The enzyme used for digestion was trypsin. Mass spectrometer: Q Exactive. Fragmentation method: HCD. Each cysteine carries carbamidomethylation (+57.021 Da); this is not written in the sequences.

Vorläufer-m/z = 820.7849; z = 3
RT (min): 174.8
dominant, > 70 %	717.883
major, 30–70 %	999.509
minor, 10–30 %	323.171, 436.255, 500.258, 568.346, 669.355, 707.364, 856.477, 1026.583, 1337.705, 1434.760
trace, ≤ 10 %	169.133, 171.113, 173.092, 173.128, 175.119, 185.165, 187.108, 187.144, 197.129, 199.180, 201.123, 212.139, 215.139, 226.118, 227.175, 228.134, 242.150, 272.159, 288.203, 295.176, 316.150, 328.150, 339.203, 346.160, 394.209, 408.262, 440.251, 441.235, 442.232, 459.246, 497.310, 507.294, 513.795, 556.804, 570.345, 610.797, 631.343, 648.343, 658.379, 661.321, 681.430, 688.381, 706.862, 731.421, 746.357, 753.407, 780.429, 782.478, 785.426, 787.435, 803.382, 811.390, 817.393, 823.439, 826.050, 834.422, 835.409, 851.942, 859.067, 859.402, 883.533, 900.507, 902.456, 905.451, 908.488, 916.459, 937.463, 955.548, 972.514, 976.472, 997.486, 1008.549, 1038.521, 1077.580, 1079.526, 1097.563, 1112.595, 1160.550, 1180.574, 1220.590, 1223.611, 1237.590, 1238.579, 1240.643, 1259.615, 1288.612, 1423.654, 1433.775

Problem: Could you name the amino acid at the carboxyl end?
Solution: Residue: arginine (R).

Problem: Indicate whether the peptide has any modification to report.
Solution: Yep: acetylation on the N-terminus.

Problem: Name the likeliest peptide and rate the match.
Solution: [Acetyl]-TTTLKPTAVAPPQLPDQEELIR, confident

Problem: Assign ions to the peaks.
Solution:
ion	m/z
internal AV	171.113
internal TA	173.092
y1	175.119
internal TL-CO	187.144
internal TL-H2O	197.129
internal LI-CO	199.180
internal TL	215.139
internal PQ	226.118
internal LI	227.175
internal QL	242.150
internal TAV	272.159
y2	288.203
internal PPQ	323.171
b3-H2O	328.150
internal PQL	339.203
b3	346.160
internal APPQ	394.209
internal PPQL	436.255
internal PTAVA	440.251
b4-H2O	441.235
b4	459.246
y8^2	500.258
b10^2	513.795
y9^2	556.804
y11^2	669.355
y12^2	717.883
b14^2	731.421
y13^2	753.407
y6	787.435
b8	856.477
y7	902.456
b9	955.548
y8	999.509
b10	1026.583
y9	1112.595
y10	1240.643
y11	1337.705
y12	1434.760

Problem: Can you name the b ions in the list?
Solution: b3, b4, b8, b9, b10 and b14.

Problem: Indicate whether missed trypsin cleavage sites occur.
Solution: Zero.

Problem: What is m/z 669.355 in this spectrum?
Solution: m/z 669.355 = y11^2; the last 11 residues (PQLPDQEELIR), charge 2+.